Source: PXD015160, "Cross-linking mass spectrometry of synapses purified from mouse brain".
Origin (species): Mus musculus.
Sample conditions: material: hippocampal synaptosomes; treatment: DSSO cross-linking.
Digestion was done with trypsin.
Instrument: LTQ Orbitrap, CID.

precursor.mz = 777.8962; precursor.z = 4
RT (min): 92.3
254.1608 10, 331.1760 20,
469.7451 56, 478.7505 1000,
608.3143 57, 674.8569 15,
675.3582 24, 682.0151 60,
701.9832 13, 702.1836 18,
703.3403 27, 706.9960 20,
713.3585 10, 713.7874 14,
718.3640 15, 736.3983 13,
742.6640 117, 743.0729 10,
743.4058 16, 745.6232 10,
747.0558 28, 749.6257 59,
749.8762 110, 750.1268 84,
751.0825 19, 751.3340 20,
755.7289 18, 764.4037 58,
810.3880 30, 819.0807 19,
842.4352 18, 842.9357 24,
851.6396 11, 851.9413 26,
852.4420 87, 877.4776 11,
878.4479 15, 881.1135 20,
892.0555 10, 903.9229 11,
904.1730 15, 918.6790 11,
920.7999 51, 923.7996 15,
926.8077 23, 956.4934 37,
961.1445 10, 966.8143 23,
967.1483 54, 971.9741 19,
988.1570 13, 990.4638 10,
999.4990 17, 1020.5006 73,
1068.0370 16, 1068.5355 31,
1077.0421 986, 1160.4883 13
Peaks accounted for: 254.1608 = PR internal | 331.1760 = y2-H2O | 469.7451 = y7-H2O++ | 478.7505 = y7++ | 608.3143 = PRPEQ internal | 703.3403 = y5 | 713.3585 = y12++ | 718.3640 = b20+++ | 749.6257 = y26++++ | 749.8762 = y26++++ M+1 | 750.1268 = y26++++ M+2 | 810.3880 = PRPEQW(+15.99) internal | 819.0807 = y21+++ | 842.4352 = b15++ | 842.9357 = b15++ M+1 | 881.1135 = y23+++ | 920.7999 = b25+++ | 923.7996 = y24+++ | 956.4934 = y7 | 966.8143 = y25+++ | 967.1483 = y25+++ M+1 | 988.1570 = b26+++ | 1068.0370 = b20-H2O++ | 1068.5355 = b20-NH3++ | 1077.0421 = b20++
Top candidate: IPEQSVLLLHAC(+57.02)AHNPTGVDPRPEQW(+15.99)K - unlikely
Measured neutral mass: 3107.556 Da